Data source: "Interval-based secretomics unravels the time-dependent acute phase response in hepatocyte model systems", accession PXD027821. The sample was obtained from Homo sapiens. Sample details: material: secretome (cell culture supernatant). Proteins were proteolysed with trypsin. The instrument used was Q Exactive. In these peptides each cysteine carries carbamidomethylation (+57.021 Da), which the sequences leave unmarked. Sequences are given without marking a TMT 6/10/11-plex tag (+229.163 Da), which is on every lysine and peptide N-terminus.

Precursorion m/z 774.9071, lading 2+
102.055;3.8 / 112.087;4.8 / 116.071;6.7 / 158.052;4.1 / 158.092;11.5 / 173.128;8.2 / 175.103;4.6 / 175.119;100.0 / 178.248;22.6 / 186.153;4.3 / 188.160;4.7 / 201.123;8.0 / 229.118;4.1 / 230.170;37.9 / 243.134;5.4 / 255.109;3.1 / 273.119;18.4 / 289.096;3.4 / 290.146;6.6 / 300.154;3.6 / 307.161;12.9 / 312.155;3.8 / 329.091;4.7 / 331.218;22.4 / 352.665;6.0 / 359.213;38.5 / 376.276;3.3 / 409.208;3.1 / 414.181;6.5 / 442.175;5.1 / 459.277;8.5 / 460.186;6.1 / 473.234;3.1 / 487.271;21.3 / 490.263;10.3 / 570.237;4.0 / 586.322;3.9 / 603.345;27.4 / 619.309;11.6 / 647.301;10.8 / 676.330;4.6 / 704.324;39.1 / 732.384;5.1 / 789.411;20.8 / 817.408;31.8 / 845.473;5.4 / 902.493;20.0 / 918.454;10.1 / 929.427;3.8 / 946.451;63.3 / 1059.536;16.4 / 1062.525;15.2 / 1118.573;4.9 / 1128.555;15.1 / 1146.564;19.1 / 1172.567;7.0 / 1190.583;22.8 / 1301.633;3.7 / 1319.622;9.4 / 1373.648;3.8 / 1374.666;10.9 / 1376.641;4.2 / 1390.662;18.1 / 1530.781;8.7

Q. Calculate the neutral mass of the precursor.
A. Subtract 1.00728 from the m/z and multiply the result by 2: 1547.800 Da.

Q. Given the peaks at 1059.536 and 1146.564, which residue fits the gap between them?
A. Measured gap 87.028 versus residue mass 87.032: a match to serine (S).

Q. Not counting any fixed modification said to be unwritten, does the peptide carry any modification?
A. No modification to report.

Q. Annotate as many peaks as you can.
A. imm E = 102.055, imm R-NH3 = 112.087, y1-NH3 = 158.092, internal LS-CO = 173.128, y1 = 175.119, internal LS = 201.123, internal ID = 229.118, intact tag = 230.170, internal LE = 243.134, y2-NH3 = 273.119, internal QC = 289.096, y2 = 290.146, internal GLE = 300.154, a1 = 331.218, b1 = 359.213, a2 = 459.277, internal CGLE = 460.186, y4-NH3 = 473.234, b2 = 487.271, y4 = 490.263, y5-NH3 = 586.322, y5 = 603.345, a3 = 619.309, b3 = 647.301, a4 = 676.330, b4 = 704.324, y6 = 732.384, a5 = 789.411, b5 = 817.408, y7 = 845.473, y8 = 902.493, a6 = 918.454, b6-NH3 = 929.427, b6 = 946.451, b7 = 1059.536, y9 = 1062.525, a8 = 1118.573, b8-H2O = 1128.555, b8 = 1146.564, y10-H2O = 1172.567, y10 = 1190.583, b10 = 1374.666

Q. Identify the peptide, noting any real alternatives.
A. EQCGLELSIDR
ID confidence: probable, 90%
Alternative assignments: none in contention

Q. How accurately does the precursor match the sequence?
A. The error is +11.6 ppm, given a calculated m/z of 774.8981.

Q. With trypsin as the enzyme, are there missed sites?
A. No missed sites.

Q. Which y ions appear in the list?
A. y1, y2, y4, y5, y6, y7, y8, y9 and y10.